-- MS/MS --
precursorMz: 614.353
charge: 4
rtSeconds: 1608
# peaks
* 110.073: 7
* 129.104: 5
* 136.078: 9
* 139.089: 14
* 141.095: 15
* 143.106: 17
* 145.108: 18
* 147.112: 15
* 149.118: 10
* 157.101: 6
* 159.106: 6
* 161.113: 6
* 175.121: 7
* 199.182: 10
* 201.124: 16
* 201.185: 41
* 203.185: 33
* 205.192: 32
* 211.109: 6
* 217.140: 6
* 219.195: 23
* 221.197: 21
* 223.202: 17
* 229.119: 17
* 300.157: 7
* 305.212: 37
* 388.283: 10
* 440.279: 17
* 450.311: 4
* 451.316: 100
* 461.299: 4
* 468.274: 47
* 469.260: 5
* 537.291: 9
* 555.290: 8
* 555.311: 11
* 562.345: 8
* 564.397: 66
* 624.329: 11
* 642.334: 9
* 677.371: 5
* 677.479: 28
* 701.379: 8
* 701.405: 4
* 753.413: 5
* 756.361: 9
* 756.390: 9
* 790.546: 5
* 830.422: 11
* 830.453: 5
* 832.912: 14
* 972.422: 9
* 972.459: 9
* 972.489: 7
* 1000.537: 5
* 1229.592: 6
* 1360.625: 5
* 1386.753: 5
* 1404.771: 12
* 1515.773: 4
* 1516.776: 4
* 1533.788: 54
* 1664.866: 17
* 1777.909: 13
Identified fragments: [(451.316, "y1"), (564.397, "y2"), (677.479, "y3"), (461.299, "y5^2"), (468.274, "b1"), (555.311, "b2"), (642.334, "b3"), (756.390, "b4"), (972.459, "b6"), (1404.771, "b7"), (1533.788, "b8"), (1664.866, "b9"), (832.912, "b9^2"), (1777.909, "b10"), (537.291, "b2-H2O"), (624.329, "b3-H2O"), (1386.753, "b7-H2O"), (1515.773, "b8-H2O"), (1516.776, "b8-NH3"), (440.279, "a1"), (562.345, "K(+304.21)E internal"), (677.371, "DK(+304.21)E internal"), (136.078, "Imm-Y"), (305.212, "tag ion")]
Likeliest peptide: (+304.21)-YSSNTDK(+304.21)EMIILK(+304.21), probability 99%
Mods: an iTRAQ 8-plex tag on the N-terminus, an iTRAQ 8-plex tag on K7 and an iTRAQ 8-plex tag on K13
Monoisotopic mass: 2453.3968 Da
Share of listed intensity explained: 52%
Backbone bonds with an ion: 11 of 12
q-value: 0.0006
Species: Felis catus
Observed mass: 2453.383 Da

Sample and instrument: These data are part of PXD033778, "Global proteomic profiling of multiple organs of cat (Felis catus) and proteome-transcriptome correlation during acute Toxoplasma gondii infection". Sample: Felis catus. Sample conditions: time: 7 days post-infection. Proteolytic enzyme: trypsin. Measured on TripleTOF 5600.